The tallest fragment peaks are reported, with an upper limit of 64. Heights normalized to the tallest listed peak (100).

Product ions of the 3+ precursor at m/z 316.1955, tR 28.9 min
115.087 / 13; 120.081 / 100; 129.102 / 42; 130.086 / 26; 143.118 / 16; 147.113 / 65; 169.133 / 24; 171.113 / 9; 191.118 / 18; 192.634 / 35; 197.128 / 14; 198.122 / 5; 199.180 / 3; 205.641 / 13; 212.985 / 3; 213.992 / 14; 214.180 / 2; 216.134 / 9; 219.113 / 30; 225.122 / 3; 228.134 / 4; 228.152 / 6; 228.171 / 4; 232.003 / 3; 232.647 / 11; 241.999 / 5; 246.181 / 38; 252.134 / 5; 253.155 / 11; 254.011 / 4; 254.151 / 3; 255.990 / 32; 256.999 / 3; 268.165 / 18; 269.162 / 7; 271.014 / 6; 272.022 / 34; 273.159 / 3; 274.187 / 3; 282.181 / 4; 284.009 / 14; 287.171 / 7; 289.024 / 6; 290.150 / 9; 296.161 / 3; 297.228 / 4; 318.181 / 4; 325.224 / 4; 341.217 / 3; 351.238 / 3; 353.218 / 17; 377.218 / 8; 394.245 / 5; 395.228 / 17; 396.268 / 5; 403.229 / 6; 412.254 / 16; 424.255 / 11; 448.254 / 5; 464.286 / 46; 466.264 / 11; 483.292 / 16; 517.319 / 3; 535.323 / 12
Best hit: SKPVAFAVK
Probability correct: 0.98
Molecular formula: C45H75N11O11
Matched intensity: 65%
Species: Homo sapiens
Ions assigned:
147.113,y1
246.181,y2
464.286,y4
232.647,y4++
535.323,y5
268.165,y5++
216.134,b2
412.254,b4
483.292,b5
129.102,y1-H2O
130.086,y1-NH3
228.171,y2-H2O
198.122,b2-H2O
296.161,b3-NH3
394.245,b4-H2O
395.228,b4-NH3
466.264,b5-NH3
143.118,internal-VA-CO
169.133,internal-PV-CO
171.113,internal-VA
191.118,internal-AF-CO
197.128,internal-PV
219.113,internal-AF
290.150,internal-AFA
318.181,internal-VAF
325.224,internal-KPV
120.081,immonium F

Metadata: In terms of species, the sample is from Homo sapiens. The peptides result from digestion with trypsin. Dissociation method: HCD.